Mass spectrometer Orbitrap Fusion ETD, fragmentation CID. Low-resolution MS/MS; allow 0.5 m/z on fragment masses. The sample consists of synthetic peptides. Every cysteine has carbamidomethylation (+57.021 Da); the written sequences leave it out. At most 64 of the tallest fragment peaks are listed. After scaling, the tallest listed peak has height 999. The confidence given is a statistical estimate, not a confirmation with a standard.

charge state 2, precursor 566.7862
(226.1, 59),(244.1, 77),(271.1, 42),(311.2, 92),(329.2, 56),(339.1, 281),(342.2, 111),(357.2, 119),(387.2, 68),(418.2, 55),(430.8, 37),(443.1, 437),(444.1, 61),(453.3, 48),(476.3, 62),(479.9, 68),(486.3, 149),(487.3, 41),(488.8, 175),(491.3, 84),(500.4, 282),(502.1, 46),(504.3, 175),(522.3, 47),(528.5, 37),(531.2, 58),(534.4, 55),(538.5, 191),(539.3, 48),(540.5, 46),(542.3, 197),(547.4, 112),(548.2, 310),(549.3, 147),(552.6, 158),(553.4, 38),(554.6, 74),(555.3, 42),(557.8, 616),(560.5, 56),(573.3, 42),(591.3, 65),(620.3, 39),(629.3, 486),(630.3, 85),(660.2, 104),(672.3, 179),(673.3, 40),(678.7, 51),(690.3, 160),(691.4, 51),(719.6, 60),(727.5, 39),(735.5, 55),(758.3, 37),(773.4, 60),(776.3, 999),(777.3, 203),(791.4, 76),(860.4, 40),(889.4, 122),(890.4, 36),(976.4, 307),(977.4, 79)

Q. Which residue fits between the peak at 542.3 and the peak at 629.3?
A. The step is 87.0; serine (S) has residue mass 87.0 and matches it.

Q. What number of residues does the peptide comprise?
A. Residue count: 11.

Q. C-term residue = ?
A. Aspartate, i.e. D.

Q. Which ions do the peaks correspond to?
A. b3-H2O+ 226.1 | b3+ 244.1 | y2+ 271.1 | a4+ 329.2 | b4-H2O+ 339.1 | y3+ 342.2 | b4+ 357.2 | y4+ 443.1 | y4+ iso1 444.1 | a5+ 476.3 | b5-H2O+ 486.3 | b5-H2O+ iso1 487.3 | y9++ 488.8 | b10++ 500.4 | b5+ 504.3 | y10++ 538.5 | y5+ 542.3 | precursor-H2O++ 557.8 | b6-H2O+ 573.3 | b6+ 591.3 | y6+ 629.3 | y6+ iso1 630.3 | b7-H2O+ 672.3 | b7-H2O+ iso1 673.3 | b7+ 690.3 | b7+ iso1 691.4 | y7-H2O+ 758.3 | b8-H2O+ 773.4 | y7+ 776.3 | y7+ iso1 777.3 | b8+ 791.4 | y8+ 889.4 | y8+ iso1 890.4 | y9+ 976.4 | y9+ iso1 977.4

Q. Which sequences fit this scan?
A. GVSIFSVTAHD (99%)

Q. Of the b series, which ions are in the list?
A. b3, b4, b5, b6, b7, b8 and b10.